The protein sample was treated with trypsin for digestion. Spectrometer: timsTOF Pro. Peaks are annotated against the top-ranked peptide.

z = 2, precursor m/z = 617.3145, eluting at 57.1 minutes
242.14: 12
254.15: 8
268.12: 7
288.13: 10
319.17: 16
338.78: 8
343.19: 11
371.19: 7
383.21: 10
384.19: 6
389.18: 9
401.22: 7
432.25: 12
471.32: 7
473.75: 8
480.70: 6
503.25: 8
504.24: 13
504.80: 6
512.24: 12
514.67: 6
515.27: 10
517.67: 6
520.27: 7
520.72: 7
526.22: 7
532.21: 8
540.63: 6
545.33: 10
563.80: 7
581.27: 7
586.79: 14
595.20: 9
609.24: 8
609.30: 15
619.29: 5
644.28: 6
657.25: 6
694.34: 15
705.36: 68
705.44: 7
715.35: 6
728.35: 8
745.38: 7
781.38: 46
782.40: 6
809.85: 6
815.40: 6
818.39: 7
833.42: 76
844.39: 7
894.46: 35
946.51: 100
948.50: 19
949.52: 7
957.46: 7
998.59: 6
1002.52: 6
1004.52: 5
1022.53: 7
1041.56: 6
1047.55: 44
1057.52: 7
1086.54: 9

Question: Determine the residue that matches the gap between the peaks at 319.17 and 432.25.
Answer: Observed difference: 113.08. Matching residue: leucine or isoleucine (L/I). Residue mass: 113.08.

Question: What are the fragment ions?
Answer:
b2: 288.13
y3: 319.17
b3-H2O: 383.21
b3: 401.22
y4: 432.25
y8²⁺: 473.75
b4-NH3: 512.24
y9-H2O²⁺: 515.27
y5: 545.33
y6: 705.36
y7-H2O: 815.40
y7: 833.42
y8: 946.51
y9: 1047.55

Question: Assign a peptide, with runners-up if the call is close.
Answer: WTLQC[Carbamidomethyl]LISGR [very high, 98%]

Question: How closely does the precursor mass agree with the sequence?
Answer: The mass error is -15.5 ppm, as the calculated m/z is 617.3241.

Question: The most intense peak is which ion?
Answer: The signal at m/z 946.51 is annotated y8: the last 8 residues (LQCLISGR), charge 1+.